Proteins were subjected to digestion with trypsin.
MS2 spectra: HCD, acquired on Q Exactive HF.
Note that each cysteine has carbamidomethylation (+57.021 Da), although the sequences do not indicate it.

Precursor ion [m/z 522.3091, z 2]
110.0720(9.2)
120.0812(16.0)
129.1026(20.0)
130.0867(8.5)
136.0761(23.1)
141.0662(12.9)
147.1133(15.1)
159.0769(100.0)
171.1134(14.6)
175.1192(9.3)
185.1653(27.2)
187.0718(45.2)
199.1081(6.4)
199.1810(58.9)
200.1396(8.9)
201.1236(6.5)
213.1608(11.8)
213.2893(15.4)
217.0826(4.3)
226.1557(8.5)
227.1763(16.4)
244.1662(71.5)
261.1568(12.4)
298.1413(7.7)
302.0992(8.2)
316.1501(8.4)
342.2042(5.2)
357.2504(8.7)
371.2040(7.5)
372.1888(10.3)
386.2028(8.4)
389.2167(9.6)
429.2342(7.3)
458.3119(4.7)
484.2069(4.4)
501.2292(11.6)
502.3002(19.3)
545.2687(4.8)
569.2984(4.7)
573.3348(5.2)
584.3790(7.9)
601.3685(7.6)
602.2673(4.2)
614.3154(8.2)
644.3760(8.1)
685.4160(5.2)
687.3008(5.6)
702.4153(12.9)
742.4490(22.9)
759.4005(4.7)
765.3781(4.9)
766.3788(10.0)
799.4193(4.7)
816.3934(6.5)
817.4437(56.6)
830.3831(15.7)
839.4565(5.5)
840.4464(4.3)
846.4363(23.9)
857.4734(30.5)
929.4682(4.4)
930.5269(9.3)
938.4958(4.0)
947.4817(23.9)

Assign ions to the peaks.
{"a2": 199.18, "y7": 817.44, "y1-H2O": 129.10, "y4": 502.30, "b2": 227.18, "y1": 147.11, "y6": 702.42, "y2": 261.16, "y3-NH3": 372.19, "y3": 389.22, "y8": 930.53, "y1-NH3": 130.09, "internal DTV": 316.15, "internal DTV-H2O": 298.14, "y5": 601.37, "y3-H2O": 371.20, "internal LDTV": 429.23, "b3": 342.20}

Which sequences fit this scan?
LLDTVIQNK
Confidence: 0.99
Other possibilities: none

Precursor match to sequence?
That is an error of +1.3 ppm, since the calculated m/z is 522.3084.